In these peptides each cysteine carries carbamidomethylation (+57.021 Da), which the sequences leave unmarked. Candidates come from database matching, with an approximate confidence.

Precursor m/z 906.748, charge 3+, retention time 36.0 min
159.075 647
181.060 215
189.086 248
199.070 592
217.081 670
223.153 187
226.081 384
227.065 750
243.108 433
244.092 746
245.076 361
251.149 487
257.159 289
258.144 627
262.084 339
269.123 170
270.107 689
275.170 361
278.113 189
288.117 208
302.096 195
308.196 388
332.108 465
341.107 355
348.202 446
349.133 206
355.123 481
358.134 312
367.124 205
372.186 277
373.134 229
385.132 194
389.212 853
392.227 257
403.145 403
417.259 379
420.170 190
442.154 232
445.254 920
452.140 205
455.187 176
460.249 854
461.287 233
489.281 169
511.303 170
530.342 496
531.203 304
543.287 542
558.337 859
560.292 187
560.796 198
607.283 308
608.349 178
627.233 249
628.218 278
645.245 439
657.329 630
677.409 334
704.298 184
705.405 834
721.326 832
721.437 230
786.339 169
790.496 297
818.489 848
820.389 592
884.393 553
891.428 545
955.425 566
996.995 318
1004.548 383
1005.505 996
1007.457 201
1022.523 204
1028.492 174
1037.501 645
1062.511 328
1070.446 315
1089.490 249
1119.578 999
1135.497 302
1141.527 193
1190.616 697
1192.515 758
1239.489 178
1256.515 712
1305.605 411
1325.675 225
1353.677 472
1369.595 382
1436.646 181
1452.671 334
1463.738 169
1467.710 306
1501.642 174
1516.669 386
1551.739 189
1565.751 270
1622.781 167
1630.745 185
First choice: ASEDQNPPLHLFLGEDAYNM(ox)ANQK
Probability correct: 99%
Lower-ranked matches: -
Modified residues: oxidation on M20 | Calculated monoisotopic mass: 2717.2391 Da | Matched intensity: 60% | Order taken from the database: A1-S2, P7-H10, G14-E15, Q23-K24
Peaks accounted for: 1005.505 [y18-CH4SO 2+] | 445.254 [internal PPLH] | 558.337 [internal PPLHL] | 460.249 [y4] | 389.212 [y3] | 705.405 [internal PPLHLF] | 721.326 [y6] | 1192.515 [y11-CH4SO] | 1256.515 [y11] | 270.107 [b3-H2O] | 159.075 [b2] | 1037.501 [y18 2+] | 657.329 [y6-CH4SO] | 258.144 [y2-NH3] | 820.389 [y7-CH4SO] | 955.425 [y8] | 884.393 [y7] | 891.428 [y8-CH4SO] | 543.287 [y5-CH4SO] | 355.123 [internal EDQ-H2O] | 332.108 [internal SED] | 348.202 [internal PLH] | 645.245 [b6] | 1305.605 [y12-CH4SO] | 403.145 [b4] | 308.196 [internal PPL] | 1516.669 [y13] | 1369.595 [y12] | 275.170 [y2] | 1452.671 [y13-CH4SO] | 1070.446 [y9] | 358.134 [internal DQN] | 607.283 [y5] | 531.203 [b5] | 1135.497 [y10-CH4SO] | 257.159 [y2-H2O] | 628.218 [b6-NH3] | 372.186 [y3-NH3] | 1565.751 [y14-CH4SO] | 1089.490 [b10] | 627.233 [b6-H2O] | 461.287 [internal PLHL] | 721.437 [internal PLHLFL] | 373.134 [internal EDQ] | 288.117 [b3] | 302.096 [internal GED] | 385.132 [b4-H2O] | 704.298 [y6-NH3] | 608.349 [internal PLHLF] | 1239.489 [y11-NH3] | 455.187 [internal DQNP] | 1028.492 [y18-H2O 2+] | 511.303 [internal LHLF]

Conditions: The specimen is from Flavobacterium johnsoniae UW101. Recorded for this sample: strain: UW101; material: soluble fraction; extract: SDS-PAGE gel bands, trypsin digest. Proteolytic enzyme: trypsin. Measurements were performed with Orbitrap Fusion Lumos as the instrument.